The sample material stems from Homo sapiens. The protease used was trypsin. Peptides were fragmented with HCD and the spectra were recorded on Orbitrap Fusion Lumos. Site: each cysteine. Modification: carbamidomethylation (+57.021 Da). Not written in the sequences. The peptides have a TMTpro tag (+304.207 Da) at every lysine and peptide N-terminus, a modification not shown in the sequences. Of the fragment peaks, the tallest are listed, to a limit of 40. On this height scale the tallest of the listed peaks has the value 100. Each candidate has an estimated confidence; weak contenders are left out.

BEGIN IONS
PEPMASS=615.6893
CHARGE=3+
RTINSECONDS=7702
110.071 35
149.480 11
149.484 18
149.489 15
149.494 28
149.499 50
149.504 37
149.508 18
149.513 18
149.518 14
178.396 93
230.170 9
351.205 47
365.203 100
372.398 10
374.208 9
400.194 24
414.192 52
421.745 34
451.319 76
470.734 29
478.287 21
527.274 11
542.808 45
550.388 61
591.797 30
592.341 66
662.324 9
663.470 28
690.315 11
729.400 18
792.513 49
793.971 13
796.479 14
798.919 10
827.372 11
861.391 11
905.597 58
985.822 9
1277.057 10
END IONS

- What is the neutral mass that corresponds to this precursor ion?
  The neutral mass is 1844.046 Da, from (m/z − 1.00728) × 3.

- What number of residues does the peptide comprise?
  The peptide has 10 residues.

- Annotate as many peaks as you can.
  451.319 (y1), 550.388 (y2), 663.470 (y3), 792.513 (y4), 905.597 (y5), 690.315 (b3), 827.372 (b4), 414.192 (b4^2), 470.734 (b5^2), 527.274 (b6^2), 591.797 (b7^2), 592.341 (b3-H3PO4), 729.400 (b4-H3PO4), 365.203 (b4-H3PO4^2), 421.745 (b5-H3PO4^2), 478.287 (b6-H3PO4^2), 542.808 (b7-H3PO4^2), 662.324 (a3), 110.071 (imm(H))

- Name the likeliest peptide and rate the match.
  S(+79.97)FAHILELVK
Match probability: 99%
Alternatives: none in contention